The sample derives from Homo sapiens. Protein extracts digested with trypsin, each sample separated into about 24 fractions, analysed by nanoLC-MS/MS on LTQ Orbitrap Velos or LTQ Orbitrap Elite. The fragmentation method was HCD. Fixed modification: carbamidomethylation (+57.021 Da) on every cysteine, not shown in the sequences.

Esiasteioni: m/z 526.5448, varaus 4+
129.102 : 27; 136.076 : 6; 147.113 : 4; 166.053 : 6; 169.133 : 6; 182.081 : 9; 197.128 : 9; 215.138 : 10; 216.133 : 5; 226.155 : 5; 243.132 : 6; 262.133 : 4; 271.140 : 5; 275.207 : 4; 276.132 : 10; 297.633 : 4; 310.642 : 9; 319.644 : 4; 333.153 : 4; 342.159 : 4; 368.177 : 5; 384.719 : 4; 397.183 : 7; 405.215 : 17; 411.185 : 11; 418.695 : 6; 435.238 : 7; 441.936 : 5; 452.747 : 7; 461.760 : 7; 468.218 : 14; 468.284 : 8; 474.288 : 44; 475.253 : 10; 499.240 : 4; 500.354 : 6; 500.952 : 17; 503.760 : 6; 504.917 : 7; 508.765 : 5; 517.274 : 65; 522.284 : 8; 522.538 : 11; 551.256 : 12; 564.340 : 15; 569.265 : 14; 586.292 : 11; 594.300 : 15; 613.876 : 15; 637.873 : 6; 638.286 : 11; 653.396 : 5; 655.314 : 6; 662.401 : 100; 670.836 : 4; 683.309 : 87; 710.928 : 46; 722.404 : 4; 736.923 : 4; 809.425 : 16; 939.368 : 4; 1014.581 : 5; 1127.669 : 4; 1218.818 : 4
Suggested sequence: (pyro)-QREATNPPVIQEEKPKKK, 99%
Modifications: cyclisation to pyroglutamate on the N-terminus
Error: +0.8 ppm
Intensity explained: 59%
Bonds covered: 11 of 17
Protein match: Protein disulfide-isomerase A3 (PDIA3, P30101)
Residues: 481-498
Neutral mass: 2102.150 Da
Fragment assignments:
- 129.102: y1-H2O
- 147.113: y1
- 169.133: int(PV-CO)
- 197.128: int(PV)
- 226.155: int(KP)
- 275.207: y2
- 276.132: b5-H2O++
- 333.153: b6-H2O++
- 342.159: b6++
- 397.183: b3
- 441.936: y11+++
- 468.218: b4
- 474.288: y12+++
- 500.354: y4
- 522.284: precursor-NH3++++
- 522.538: precursor-NH3++++ isotope
- 551.256: b5-H2O
- 564.340: y9++
- 569.265: b5
- 613.876: y10++
- 653.396: y11-H2O++
- 655.314: a6
- 662.401: y11++
- 683.309: b6
- 710.928: y12++
- 1014.581: y8
- 1127.669: y9